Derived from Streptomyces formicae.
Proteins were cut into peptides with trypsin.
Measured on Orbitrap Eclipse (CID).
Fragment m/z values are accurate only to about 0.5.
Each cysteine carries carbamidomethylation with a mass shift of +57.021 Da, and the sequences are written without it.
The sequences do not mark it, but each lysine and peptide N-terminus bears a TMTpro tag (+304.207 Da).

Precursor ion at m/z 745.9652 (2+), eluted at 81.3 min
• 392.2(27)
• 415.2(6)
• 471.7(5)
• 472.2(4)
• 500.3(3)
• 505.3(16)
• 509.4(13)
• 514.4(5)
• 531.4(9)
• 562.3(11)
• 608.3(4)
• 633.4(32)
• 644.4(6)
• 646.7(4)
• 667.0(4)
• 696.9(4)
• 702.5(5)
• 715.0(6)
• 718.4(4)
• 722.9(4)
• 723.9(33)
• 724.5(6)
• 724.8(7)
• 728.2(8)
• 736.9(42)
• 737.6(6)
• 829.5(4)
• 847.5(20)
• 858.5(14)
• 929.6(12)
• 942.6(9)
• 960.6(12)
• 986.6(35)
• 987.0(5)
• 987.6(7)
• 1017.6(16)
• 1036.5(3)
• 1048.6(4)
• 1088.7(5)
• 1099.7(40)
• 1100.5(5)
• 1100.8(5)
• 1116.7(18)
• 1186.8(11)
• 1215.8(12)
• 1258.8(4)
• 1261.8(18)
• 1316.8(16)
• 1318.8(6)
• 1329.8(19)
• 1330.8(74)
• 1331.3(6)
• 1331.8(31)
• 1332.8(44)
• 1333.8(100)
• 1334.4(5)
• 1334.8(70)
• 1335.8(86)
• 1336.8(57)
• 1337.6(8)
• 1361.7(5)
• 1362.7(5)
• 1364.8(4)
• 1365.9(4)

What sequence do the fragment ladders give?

With a charge of 2+, the precursor at m/z 745.9652 amounts to 1489.916 Da as a neutral molecule.

y series, read from the C-terminus, starting from water plus a proton (19.018):
y ion 531.4: +512.4 = a stretch that the mass alone does not identify
y ion 644.4: +113.0 = L/I
y ion 858.5: +214.1 = a gap that may be D + V, or L/I + T (this step gives no order)
y ion 929.6: +71.1 = A
y ion 986.6: +57.0 = G
y ion 1099.7: +113.1 = L/I
From the last y ion to the whole peptide (MH+): 391.2 = S with the terminal +304.21

We read the b series from the N-terminus, starting from a proton (1.007):
b1 392.2: +391.2 = S with the terminal +304.21
b2 505.3: +113.1 = L/I
b3 562.3: +57.0 = G
b4 633.4: +71.1 = A
b6 847.5: +214.1 = a gap that may be D + V, or L/I + T (this step gives no order)
b7 960.6: +113.1 = L/I
b8 1017.6: +57.0 = G
b9 1116.7: +99.1 = V
b10 1215.8: +99.1 = V
b11 1316.8: +101.0 = T
Beyond the last b ion, up to the whole peptide (MH+, less water): 156.1 = R

Combined: SLGA[214.1 Da]LGVVTR. These steps give only the mass of each gap. L stands for leucine or isoleucine, which have the same mass.

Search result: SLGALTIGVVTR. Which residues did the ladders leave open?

LT weighs 214.132, for the gap of 214.1.
Its calculated mass is 1489.915 Da, and the precursor gives 1489.916.

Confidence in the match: 0.99
Fragment assignments: 531.4 = y5, 644.4 = y6, 858.5 = y8, 929.6 = y9, 986.6 = y10, 1099.7 = y11, 392.2 = b1, 505.3 = b2, 562.3 = b3, 633.4 = b4, 847.5 = b6, 960.6 = b7, 1017.6 = b8, 1116.7 = b9, 1215.8 = b10, 1316.8 = b11, 514.4 = y5-17, 829.5 = b6-18, 942.6 = b7-18, 718.4 = a5, 1088.7 = a9, 736.9 = p-18^2